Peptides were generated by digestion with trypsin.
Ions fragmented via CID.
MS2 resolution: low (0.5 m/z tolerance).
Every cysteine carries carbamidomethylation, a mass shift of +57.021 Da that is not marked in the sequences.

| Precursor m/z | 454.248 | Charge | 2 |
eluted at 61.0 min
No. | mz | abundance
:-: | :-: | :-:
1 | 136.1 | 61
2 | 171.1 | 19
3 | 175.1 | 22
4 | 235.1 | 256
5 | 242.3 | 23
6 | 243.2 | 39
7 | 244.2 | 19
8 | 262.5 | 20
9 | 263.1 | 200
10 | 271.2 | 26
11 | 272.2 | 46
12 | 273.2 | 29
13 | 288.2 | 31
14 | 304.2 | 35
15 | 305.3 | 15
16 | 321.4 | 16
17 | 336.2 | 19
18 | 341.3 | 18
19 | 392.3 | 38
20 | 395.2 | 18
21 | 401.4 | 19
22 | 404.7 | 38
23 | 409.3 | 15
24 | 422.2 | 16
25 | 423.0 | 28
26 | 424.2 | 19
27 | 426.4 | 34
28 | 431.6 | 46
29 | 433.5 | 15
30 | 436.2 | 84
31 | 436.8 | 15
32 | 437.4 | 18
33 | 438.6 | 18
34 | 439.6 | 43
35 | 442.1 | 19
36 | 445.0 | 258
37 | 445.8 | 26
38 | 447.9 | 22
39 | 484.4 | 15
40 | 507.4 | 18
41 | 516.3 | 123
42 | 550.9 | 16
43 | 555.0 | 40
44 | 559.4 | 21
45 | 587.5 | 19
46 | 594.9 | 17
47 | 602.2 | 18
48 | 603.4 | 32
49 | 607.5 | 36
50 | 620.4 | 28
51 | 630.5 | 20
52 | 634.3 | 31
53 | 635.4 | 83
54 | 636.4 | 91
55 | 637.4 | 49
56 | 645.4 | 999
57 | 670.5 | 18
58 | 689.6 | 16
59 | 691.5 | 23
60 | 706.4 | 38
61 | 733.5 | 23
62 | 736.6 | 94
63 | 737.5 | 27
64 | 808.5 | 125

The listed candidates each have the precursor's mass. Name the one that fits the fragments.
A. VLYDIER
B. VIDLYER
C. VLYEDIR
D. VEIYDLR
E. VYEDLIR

The peptide is VYEDLIR (E).

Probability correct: 0.99
Peak annotations: 175.1 (y1); 288.2 (y2); 516.3 (y4); 645.4 (y5); 808.5 (y6); 404.7 (y6^2); 263.1 (b2); 392.3 (b3); 620.4 (b5); 733.5 (b6); 271.2 (y2-17); 235.1 (a2); 445.0 (p-18^2); 136.1 (immonium Y)